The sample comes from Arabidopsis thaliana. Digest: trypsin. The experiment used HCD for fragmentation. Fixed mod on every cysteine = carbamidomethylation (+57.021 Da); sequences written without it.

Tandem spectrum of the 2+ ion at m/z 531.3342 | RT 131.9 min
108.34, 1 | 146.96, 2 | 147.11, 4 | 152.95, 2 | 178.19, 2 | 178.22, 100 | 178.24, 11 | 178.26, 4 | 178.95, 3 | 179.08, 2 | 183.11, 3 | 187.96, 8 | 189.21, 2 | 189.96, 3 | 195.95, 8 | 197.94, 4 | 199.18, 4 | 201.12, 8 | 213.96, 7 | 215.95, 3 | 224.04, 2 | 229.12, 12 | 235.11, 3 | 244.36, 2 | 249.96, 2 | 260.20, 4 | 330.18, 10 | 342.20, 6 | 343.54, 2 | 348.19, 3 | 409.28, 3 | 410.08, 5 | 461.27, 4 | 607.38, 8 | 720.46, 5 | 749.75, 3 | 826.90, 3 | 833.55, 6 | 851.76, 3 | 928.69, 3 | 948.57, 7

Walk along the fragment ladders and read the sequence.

Precursor neutral mass is 1060.654 Da (m/z 531.3342, charge state 2+).

The y series goes from the C-terminus, and its starting value is water plus a proton (19.018):
y1 147.11: +128.09 = K
y2 260.20: +113.09 = L/I
y ion 607.38: +347.18 = a stretch that the mass alone does not identify
y ion 720.46: +113.08 = L/I
y ion 833.55: +113.09 = L/I
y ion 948.57: +115.02 = D
Final y -> MH+: 113.09 = L/I

b ions: N-terminus first, starting mass one proton (1.007):
b2 229.12: +228.11 = possibly D + L/I, or E + V, or M + P
b3 342.20: +113.08 = L/I

Together the steps give LDLL{347.18}LK, with each open stretch written as its mass. Mass does not tell L from I, so L stands for either.

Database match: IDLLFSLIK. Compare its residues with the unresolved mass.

347.18: FSL, 347.185 by calculation
Peptide mass: 1060.653 Da (calculated).

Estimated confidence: very strong, 99%
What each peak is: 147.11 = y1 | 260.20 = y2 | 607.38 = y5 | 720.46 = y6 | 833.55 = y7 | 948.57 = y8 | 229.12 = b2 | 342.20 = b3 | 201.12 = a2 | 330.18 = internal-LFS-H2O | 348.19 = internal-LFS | 461.27 = internal-LLFS